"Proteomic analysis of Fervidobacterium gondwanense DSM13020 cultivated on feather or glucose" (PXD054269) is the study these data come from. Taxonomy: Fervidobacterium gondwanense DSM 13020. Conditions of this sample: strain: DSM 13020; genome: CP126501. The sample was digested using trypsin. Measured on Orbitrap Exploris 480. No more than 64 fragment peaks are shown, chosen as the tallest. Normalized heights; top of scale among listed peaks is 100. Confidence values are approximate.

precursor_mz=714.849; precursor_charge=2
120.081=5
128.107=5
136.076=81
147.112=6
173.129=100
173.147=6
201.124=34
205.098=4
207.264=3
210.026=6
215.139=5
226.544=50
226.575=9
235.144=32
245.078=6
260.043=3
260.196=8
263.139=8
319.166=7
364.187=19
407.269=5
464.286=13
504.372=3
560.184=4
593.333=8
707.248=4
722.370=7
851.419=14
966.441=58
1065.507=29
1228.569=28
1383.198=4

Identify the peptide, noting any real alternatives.
SIYVDEEEGFLK [99%]

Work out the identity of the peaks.
120.081 → F immonium
136.076 → Y immonium
147.112 → y1
173.129 → a2
201.124 → b2
205.098 → internal GF
235.144 → internal YV-CO
245.078 → internal DE
260.196 → y2
263.139 → internal YV
364.187 → b3
407.269 → y3
464.286 → y4
593.333 → y5
722.370 → y6
851.419 → y7
966.441 → y8
1065.507 → y9
1228.569 → y10

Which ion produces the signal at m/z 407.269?
The m/z 407.269 peak is y3, meaning the last 3 residues (FLK), charge 1+.

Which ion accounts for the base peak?
The signal at m/z 173.129 corresponds to a2, namely the first 2 residues (SI), charge 1+, minus CO.

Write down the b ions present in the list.
b2 and b3.